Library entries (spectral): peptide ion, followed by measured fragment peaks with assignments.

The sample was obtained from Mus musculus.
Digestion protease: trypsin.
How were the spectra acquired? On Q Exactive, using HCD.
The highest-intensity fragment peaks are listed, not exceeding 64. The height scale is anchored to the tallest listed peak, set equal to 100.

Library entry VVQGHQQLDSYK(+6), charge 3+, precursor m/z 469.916
101.071 : 14 (immonium Q)
102.055 : 8
110.071 : 24 (immonium H)
129.066 : 7
129.102 : 20
130.086 : 10
135.122 : 30 (y1-H2O)
136.075 : 38 (immonium Y)
136.106 : 17 (y1-NH3)
147.076 : 17
147.112 : 14
153.133 : 34 (y1)
157.133 : 10
168.076 : 6
171.149 : 100 (a2)
173.128 : 13
175.071 : 13
175.119 : 15
195.088 : 12 (internal-GH)
199.144 : 19 (b2)
201.123 : 6
228.134 : 8 (internal-VQ)
251.102 : 28 (internal-SY)
262.151 : 14
270.144 : 20
279.096 : 13
288.155 : 8
306.118 : 11
316.196 : 11 (y2)
319.173 : 10
323.145 : 11 (internal-QGH)
391.193 : 10
403.228 : 26 (y3)
434.187 : 12
438.249 : 8
447.260 : 6
451.206 : 7 (internal-QGHQ)
512.761 : 20 (y8 2+)
518.252 : 11 (y4)
541.268 : 14 (y9 2+)
547.282 : 17
562.233 : 11
577.269 : 16
578.273 : 32
579.276 : 33
587.782 : 7
588.276 : 12
595.788 : 7
596.294 : 34 (y10-H2O 2+)
596.789 : 42 (y10-NH3 2+)
605.301 : 9 (y10 2+)
625.319 : 9
631.336 : 8 (y5)
648.307 : 12
649.311 : 31
650.314 : 49
654.836 : 14 (y11 2+)
660.370 : 12
759.392 : 14 (y6)
762.392 : 7
763.400 : 27
790.345 : 7
870.428 : 8 (y7-NH3)
887.456 : 15 (y7)
Posterior probability: 99%

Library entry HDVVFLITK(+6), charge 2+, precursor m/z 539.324
84.045 : 3
84.081 : 10
86.097 : 100 (immonium L/I)
87.044 : 4
89.060 : 32
89.098 : 6
96.994 : 5
101.071 : 3
102.055 : 3
103.550 : 3
110.071 : 93 (immonium H)
112.100 : 3
112.111 : 3
112.118 : 5
120.081 : 15 (immonium F)
129.103 : 7
133.085 : 27
135.122 : 21 (y1-H2O)
136.075 : 15
136.106 : 7 (y1-NH3)
138.066 : 3
147.112 : 4
153.133 : 19 (y1)
167.055 : 4
168.054 : 4
175.118 : 6
177.112 : 13
199.179 : 6
215.137 : 3 (internal-IT)
229.118 : 4
233.165 : 4
236.170 : 7 (y2-H2O)
253.091 : 36 (b2)
254.180 : 42 (y2)
299.061 : 6
300.062 : 14
301.060 : 15
302.057 : 6
311.292 : 4
314.172 : 5 (internal-DVV)
321.398 : 4
334.149 : 4 (b3-H2O)
352.162 : 11 (b3)
360.226 : 4 (internal-VFL)
367.265 : 5 (y3)
368.886 : 6
410.840 : 14
418.036 : 11
428.852 : 74
429.766 : 3
444.826 : 6
446.862 : 67
448.427 : 4
451.228 : 16 (b4)
464.873 : 19
509.722 : 4
521.791 : 6
536.318 : 4
574.317 : 6
598.298 : 20 (b5)
711.383 : 32 (b6)
825.548 : 4 (y7)
849.494 : 4
940.566 : 7 (y8)
Posterior probability: 99%

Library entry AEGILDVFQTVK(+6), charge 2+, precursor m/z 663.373
96.996 : 13
102.055 : 16 (immonium E)
110.071 : 11
112.112 : 14
112.181 : 16
112.187 : 10
120.081 : 80 (immonium F)
122.924 : 9
129.102 : 20
133.085 : 38
136.076 : 40
143.118 : 68
147.112 : 17
155.081 : 11
171.112 : 12
173.092 : 67 (a2)
175.119 : 15
193.119 : 10
199.180 : 13
201.086 : 87 (b2)
204.136 : 11
215.138 : 10
219.149 : 65
225.196 : 37
234.124 : 14
237.497 : 11
241.037 : 10
244.165 : 12
247.143 : 22
251.151 : 48
258.107 : 100 (b3)
275.565 : 12
283.262 : 71
343.197 : 55
428.851 : 37
446.860 : 14
473.118 : 13
492.258 : 13
494.301 : 14
548.796 : 40
566.807 : 55
598.750 : 17
612.697 : 13
622.847 : 15
626.766 : 17
628.376 : 40 (y5)
727.436 : 39 (y6)
842.468 : 72 (y7)
861.456 : 13
869.928 : 39
951.495 : 17
955.561 : 73 (y8)
969.418 : 16
1125.646 : 21 (y10)
Posterior probability: 99%